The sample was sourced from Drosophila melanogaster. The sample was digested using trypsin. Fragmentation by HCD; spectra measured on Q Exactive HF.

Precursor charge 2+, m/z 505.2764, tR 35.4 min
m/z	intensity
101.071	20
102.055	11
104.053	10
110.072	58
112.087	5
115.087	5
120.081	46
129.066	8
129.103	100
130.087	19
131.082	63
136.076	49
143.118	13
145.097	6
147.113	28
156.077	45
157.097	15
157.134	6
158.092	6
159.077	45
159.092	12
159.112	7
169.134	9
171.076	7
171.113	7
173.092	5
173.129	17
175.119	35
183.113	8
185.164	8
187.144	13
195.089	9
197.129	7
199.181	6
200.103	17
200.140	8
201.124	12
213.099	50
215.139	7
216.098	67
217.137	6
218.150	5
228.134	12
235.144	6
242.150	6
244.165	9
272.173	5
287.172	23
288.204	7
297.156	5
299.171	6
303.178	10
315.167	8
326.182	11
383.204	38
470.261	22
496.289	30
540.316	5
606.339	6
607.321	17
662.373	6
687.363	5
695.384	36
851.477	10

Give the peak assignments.
156.08 y1, 213.10 y2, 326.18 y3, 383.20 y4, 496.29 y5, 695.38 y7, 851.48 y9, 159.08 b2, 216.10 b3, 315.17 b4, 195.09 y2-H2O, 607.32 y6-NH3, 297.16 b4-H2O, 131.08 a2, 287.17 a4, 129.07 int AG, 129.10 int GV-CO, 143.12 int VA-CO, 157.10 int GV, 171.11 int VA, 200.10 int AQ, 228.13 int AGV, 242.15 int QL, 299.17 int VAQ, 101.07 Q immonium, 110.07 H immonium

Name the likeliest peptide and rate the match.
SAGVAQLGLGH
Probability: 0.99

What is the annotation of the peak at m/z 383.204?
The peak at m/z 383.204 comes from y4, that is, the last 4 residues (GLGH), charge 1+.

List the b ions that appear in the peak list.
b2, b3 and b4.

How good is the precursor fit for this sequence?
m/z (calc) = 505.2749; error = +3.0 ppm.